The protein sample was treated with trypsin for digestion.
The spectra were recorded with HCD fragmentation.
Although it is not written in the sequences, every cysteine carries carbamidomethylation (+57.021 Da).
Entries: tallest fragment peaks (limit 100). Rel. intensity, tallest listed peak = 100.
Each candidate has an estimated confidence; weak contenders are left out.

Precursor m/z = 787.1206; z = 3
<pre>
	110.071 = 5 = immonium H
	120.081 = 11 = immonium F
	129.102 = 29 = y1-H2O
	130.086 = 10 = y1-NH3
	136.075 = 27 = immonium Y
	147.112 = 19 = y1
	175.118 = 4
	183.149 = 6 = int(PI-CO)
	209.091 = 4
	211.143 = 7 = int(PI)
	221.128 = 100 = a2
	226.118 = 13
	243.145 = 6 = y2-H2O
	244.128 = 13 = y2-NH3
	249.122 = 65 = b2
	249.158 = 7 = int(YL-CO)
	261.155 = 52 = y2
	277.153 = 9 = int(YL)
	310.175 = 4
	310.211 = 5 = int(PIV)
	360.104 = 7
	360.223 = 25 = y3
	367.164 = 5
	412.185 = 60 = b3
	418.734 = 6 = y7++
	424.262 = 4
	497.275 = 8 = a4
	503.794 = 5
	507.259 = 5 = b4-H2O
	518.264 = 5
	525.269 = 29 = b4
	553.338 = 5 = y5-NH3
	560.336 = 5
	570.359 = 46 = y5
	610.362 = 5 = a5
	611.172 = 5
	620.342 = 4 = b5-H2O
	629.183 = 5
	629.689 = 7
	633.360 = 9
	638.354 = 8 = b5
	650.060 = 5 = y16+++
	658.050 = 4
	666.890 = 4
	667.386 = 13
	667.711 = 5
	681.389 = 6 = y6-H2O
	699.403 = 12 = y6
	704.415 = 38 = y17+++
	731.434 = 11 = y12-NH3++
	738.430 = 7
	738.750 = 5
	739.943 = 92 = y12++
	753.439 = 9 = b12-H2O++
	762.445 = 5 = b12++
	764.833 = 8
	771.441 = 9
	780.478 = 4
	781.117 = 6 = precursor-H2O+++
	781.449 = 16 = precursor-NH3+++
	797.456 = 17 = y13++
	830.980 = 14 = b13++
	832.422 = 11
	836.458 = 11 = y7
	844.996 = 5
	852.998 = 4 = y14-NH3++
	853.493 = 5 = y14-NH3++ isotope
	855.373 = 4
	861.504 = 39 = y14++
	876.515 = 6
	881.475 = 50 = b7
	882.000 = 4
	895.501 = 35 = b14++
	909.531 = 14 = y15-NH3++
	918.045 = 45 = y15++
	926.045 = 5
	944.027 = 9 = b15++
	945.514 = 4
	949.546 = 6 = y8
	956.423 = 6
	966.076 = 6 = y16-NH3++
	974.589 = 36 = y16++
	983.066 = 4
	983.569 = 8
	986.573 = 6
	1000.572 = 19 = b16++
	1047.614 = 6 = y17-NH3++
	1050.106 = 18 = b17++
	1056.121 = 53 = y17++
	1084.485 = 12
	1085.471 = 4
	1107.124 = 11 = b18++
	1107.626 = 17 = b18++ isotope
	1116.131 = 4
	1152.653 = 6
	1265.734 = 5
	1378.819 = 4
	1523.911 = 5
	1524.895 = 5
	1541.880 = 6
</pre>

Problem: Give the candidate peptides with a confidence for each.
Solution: TFYLIKDIRFLLHEPIVNK
ID confidence: 0.99